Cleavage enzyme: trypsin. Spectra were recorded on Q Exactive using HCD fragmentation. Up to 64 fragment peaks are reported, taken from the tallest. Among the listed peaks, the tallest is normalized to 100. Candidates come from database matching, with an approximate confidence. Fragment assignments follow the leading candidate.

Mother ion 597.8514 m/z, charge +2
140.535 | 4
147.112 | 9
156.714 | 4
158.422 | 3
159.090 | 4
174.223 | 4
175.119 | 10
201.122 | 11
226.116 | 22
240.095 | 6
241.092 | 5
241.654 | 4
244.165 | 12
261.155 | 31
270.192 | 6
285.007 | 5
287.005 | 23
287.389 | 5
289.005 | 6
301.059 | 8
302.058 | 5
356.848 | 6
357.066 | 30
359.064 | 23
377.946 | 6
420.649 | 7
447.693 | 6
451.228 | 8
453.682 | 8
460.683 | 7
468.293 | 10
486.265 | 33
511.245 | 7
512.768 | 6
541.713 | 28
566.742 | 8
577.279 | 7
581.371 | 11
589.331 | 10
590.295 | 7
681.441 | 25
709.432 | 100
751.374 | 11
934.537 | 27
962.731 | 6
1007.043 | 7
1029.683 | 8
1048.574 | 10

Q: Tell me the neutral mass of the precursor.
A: Neutral mass = 2 × (m/z − 1.00728) = 1193.688 Da.

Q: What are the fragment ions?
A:
147.112	y1 +K
261.155	y2 +N
486.265	y4 +PQ
270.192	b2 +RL
468.293	b4 +PT
581.371	b5 +L
709.432	b6 +Q
934.537	b8 +PQ
681.441	a6
589.331	precursor-NH3^2
226.116	internal QP

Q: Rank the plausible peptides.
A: RLPTLQPQNK
ID confidence: 99%

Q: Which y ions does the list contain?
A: y1, y2 and y4.